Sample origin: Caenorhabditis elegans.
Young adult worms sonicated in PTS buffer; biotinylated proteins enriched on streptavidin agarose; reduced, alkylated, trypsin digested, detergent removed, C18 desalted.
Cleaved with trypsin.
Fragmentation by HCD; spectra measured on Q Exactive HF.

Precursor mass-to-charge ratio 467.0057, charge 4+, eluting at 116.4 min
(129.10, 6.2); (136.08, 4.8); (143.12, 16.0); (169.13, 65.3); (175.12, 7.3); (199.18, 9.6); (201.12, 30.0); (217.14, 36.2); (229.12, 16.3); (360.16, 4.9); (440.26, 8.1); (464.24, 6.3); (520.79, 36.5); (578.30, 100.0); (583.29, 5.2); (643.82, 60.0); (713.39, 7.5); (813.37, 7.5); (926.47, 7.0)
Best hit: DLKLENILLDEEGHVK (prob. 0.90)
Calculated mass: 1863.9942 Da
Share of listed intensity explained: 19%
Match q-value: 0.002
From protein: Putative ribosomal protein S6 kinase alpha-2 (rskn-2, Q18846)
Neutral mass: 1863.994 Da
Residues the ladder does not order: D1-L2, K3-N6, D10-E12, G13-K16
Labelled peaks: 440.26 (y4), 813.37 (y7), 926.47 (y8), 229.12 (b2), 713.39 (b6), 129.10 (y1-18), 201.12 (a2)